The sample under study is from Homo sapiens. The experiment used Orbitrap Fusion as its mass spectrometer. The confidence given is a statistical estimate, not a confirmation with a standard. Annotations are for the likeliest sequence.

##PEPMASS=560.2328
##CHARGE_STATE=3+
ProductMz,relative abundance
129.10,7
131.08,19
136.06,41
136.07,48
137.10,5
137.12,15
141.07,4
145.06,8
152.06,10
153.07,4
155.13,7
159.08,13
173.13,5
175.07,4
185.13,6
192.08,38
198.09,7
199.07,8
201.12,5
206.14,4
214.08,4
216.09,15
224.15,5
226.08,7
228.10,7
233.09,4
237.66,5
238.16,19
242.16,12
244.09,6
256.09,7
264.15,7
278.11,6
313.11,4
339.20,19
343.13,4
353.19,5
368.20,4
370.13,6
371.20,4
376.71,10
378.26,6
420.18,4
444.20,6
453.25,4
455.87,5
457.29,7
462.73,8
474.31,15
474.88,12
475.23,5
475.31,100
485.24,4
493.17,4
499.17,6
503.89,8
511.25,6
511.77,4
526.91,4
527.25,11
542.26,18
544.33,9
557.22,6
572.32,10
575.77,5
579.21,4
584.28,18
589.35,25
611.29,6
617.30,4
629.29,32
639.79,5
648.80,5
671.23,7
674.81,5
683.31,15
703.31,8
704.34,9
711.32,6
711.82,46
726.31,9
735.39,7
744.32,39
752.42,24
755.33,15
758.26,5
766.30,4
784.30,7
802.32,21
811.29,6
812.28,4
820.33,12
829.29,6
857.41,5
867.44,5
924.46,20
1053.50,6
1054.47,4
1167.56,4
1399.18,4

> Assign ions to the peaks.
y1 +K(+8) at 155.13, y3 +GR(+10) at 378.26, y4 +P at 475.31, y4^2+ at 238.16, y5 +N at 589.35, y6 +Y at 752.42, y6^2+ at 376.71, y7 +D at 867.44, y8 +G at 924.46, y8^2+ at 462.73, y9 +E at 1053.50, y9^2+ at 527.25, y10^2+ +N at 584.28, y11^2+ +E at 648.80, b2 +AS at 159.08, y1-H2O at 137.12, y5-NH3 at 572.32, y6-NH3 at 735.39, y6-NH3^2+ at 368.20, y10-NH3^2+ at 575.77, y11-H2O^2+ at 639.79, y12-H3PO4^2+ at 683.31, y13-H3PO4^2+ at 711.82, y14-H3PO4^2+ at 755.33, b2-H2O at 141.07, b3-H2O at 198.09, b9-H3PO4 at 829.29, a2 at 131.08, int. SG at 145.06, int. EN-H2O at 226.08, int. EN at 244.09, int. YN at 278.11, immonium Y at 136.07

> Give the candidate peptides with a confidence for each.
ASGS(ph)ENEGDYNPGR(+10)K(+8)
Posterior probability: 99%

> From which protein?
DNA topoisomerase 2-beta (TOP2B, Q02880), residues 1549 to 1563.

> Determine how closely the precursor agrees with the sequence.
Referenced to the computed m/z of 560.2323, the error is +0.9 ppm.

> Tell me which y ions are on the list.
y1, y3, y4, y5, y6, y7, y8, y9, y10 and y11.